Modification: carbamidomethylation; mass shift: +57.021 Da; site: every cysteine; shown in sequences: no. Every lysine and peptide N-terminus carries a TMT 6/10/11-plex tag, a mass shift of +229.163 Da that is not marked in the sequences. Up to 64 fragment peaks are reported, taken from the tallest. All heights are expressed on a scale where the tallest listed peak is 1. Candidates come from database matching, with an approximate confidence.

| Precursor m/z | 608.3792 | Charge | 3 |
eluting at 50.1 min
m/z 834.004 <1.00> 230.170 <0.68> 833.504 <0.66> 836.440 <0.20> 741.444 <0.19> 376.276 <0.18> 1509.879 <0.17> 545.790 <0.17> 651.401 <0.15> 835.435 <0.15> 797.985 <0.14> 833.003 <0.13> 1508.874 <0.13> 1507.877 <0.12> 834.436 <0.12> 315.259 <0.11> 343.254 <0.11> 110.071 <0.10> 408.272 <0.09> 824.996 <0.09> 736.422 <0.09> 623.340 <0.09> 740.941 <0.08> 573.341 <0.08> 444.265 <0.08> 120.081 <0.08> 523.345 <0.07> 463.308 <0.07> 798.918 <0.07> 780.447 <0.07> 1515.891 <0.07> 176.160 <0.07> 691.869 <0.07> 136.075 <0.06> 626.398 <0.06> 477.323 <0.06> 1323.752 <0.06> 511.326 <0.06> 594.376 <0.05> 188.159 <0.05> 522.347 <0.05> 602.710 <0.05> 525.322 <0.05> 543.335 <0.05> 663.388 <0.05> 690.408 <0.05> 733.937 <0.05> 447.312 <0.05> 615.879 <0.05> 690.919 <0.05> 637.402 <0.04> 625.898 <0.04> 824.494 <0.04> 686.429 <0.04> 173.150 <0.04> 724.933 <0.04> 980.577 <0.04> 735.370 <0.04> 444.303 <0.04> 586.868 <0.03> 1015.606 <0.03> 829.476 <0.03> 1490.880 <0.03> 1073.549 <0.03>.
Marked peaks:
imm. F 120.081
intact tag 230.170
a1 315.259
b1 343.254
y1 376.276
b2 444.303
b5++ 522.347
y2 523.345
b3 573.341
b6++ 586.868
y3 594.376
precursor-NH3+++ 602.710
y7++ 625.898
y7++ isotope 626.398
y4 651.401
b4 686.429
y9++ 740.941
y5 780.447
Possible identities: {"ITEIKEGAFK": "99%"}
Modified residues: only the fixed ones | Calculated mass: 1822.1173 Da | Share of listed intensity explained: 28% | Bond coverage: 9 of 9 | Protein: Decorin (Dcn, P28654) | Protein positions: 88-97 | Protein's organism: Mus musculus | Order taken from the database: none

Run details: The sample originates from Mus musculus. Conditions of this sample: strain: C57BL/6N; sex: male and female mixed in TMT set. The protein sample was treated with trypsin for digestion. The fragmentation method was HCD, and the measurements were made on Orbitrap Exploris 240.